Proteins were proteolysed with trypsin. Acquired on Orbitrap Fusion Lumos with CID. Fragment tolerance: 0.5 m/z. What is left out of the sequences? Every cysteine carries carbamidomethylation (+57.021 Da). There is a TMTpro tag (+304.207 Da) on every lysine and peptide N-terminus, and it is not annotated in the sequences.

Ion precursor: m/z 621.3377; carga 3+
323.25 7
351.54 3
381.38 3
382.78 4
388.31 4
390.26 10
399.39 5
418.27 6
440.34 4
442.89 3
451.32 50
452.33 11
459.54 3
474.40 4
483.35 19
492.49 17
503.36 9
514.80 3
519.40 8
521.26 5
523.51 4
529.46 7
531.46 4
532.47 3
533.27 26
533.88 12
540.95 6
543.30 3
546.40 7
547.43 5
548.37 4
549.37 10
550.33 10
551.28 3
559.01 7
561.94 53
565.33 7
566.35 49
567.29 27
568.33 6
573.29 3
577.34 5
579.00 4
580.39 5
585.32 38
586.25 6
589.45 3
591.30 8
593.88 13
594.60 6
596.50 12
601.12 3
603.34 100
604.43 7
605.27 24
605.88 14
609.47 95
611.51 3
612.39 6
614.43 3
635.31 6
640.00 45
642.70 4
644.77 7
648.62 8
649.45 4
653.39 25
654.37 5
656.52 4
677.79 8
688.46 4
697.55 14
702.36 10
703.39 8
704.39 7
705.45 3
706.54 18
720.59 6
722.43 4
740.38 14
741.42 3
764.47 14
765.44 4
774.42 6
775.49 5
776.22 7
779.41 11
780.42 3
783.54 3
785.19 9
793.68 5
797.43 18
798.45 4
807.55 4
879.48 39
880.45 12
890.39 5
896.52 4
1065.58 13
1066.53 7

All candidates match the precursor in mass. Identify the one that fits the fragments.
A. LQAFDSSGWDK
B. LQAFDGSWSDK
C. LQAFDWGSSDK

Answer: C (LQAFDWGSSDK). b and y ions that find a matching peak: 10 for A, 10 for B and 14 for C.

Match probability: 0.99
Labelled peaks: 390.26 a1 or y5-H2O++; 418.27 b1; 451.32 y1; 452.33 y1 isotope; 483.35 y6-H2O++; 492.49 y6++; 533.27 b6++; 546.40 b2; 561.94 b7++; 566.35 y2; 596.50 b8-H2O++; 605.27 b8++; 640.00 b9-H2O++; 653.39 y3; 654.37 y3 isotope; 697.55 b10-H2O++; 706.54 b10++; 722.43 y4-H2O; 740.38 y4; 741.42 y4 isotope; 764.47 b4; 765.44 b4 isotope; 779.41 y5-H2O; 797.43 y5; 798.45 y5 isotope; 879.48 b5; 880.45 b5 isotope; 1065.58 b6; 1066.53 b6 isotope